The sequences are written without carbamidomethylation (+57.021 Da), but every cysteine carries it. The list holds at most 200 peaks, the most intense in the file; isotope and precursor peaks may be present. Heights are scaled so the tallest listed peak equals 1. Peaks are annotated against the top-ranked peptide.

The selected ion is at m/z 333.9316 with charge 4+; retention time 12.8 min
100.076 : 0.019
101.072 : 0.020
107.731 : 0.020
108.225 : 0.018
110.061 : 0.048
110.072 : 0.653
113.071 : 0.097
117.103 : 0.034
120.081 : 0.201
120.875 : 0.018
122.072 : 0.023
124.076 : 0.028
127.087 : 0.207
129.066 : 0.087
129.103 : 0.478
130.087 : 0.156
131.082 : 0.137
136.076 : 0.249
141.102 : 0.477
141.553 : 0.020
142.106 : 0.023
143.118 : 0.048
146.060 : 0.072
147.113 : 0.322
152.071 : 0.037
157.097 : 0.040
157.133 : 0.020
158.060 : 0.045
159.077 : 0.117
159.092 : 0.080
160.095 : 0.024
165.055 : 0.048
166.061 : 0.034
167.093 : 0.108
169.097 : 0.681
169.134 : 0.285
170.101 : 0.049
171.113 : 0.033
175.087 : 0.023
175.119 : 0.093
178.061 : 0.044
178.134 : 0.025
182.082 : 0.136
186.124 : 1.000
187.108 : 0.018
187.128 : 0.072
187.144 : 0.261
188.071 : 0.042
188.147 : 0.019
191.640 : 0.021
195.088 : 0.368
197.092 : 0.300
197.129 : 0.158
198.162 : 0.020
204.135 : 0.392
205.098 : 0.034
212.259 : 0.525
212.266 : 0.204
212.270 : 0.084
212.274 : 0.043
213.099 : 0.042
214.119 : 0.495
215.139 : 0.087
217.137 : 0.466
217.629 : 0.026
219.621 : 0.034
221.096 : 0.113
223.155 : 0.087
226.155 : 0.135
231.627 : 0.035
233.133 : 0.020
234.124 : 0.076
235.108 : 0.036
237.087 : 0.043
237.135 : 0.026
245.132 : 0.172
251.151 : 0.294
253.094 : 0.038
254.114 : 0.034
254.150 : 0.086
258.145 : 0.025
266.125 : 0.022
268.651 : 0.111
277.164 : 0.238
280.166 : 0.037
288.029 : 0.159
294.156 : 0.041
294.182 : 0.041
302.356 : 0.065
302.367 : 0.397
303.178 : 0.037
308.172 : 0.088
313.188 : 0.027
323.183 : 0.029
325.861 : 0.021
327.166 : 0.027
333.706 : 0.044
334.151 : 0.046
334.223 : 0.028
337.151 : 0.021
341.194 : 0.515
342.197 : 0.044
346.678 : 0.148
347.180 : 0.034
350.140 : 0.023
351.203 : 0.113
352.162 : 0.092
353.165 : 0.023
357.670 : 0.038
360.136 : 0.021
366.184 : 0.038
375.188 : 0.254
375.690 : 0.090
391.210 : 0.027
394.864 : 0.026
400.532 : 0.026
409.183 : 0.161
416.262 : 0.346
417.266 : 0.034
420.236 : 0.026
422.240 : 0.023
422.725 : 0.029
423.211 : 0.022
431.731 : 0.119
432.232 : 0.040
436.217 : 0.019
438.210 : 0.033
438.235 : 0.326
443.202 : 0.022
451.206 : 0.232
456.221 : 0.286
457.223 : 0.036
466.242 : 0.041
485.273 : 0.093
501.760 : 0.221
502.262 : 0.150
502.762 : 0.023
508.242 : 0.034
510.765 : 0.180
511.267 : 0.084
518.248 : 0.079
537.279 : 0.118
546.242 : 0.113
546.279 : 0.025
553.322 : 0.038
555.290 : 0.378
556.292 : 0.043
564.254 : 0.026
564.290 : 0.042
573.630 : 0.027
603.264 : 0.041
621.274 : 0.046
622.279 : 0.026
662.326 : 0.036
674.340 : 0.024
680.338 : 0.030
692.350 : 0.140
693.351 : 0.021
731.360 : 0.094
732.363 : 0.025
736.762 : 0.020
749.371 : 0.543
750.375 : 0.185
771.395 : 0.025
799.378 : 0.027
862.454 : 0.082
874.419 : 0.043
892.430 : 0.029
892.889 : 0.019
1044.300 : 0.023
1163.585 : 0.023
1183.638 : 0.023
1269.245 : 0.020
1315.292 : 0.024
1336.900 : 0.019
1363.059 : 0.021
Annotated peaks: 147.113 y1, 204.135 y2, 341.194 y3, 456.221 y4, 555.290 y5, 692.350 y6, 346.678 y6^2, 749.371 y7, 375.188 y7^2, 862.454 y8, 431.731 y8^2, 510.765 y10^2, 214.119 b2, 313.188 b3, 129.103 y1-H2O, 130.087 y1-NH3, 187.108 y2-NH3, 323.183 y3-H2O, 438.210 y4-H2O, 537.279 y5-H2O, 674.340 y6-H2O, 731.360 y7-H2O, 366.184 y7-H2O^2, 422.725 y8-H2O^2, 501.760 y10-H2O^2, 197.092 b2-NH3, 186.124 a2, 258.145 int(VGT), 294.156 int(GHV), 308.172 int(IGH), 352.162 int(HVD), 409.183 int(GHVD), 110.072 immonium H, 187.128 a2 isotope, 342.197 y3 isotope, 347.180 y6^2 isotope, 353.165 int(HVD) isotope, 375.690 y7^2 isotope, 432.232 y8^2 isotope, 457.223 y4 isotope, 502.262 y10-H2O^2 isotope, 502.762 y10-H2O^2 2nd isotope, 511.267 y10^2 isotope, 556.292 y5 isotope, 693.351 y6 isotope, 732.363 y7-H2O isotope, 750.375 y7 isotope
Peptide: VNVGTIGHVDHGK (high)
PTMs: none
Precursor error: +2.0 ppm
Explained intensity: 43%
Bonds covered: 10 of 12
From protein: Elongation factor Tu (tuf1, Q5ZYP5)
Protein positions: 13-25
Measured neutral mass: 1331.697 Da
Termini: one end was not made by the enzyme
Order not shown by the fragments: V1-N2, G4-T5

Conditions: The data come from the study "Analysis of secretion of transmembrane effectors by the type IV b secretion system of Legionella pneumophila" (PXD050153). The sample was obtained from Legionella pneumophila. Proteins were proteolysed with trypsin. Mass spectrometer Q Exactive, fragmentation HCD.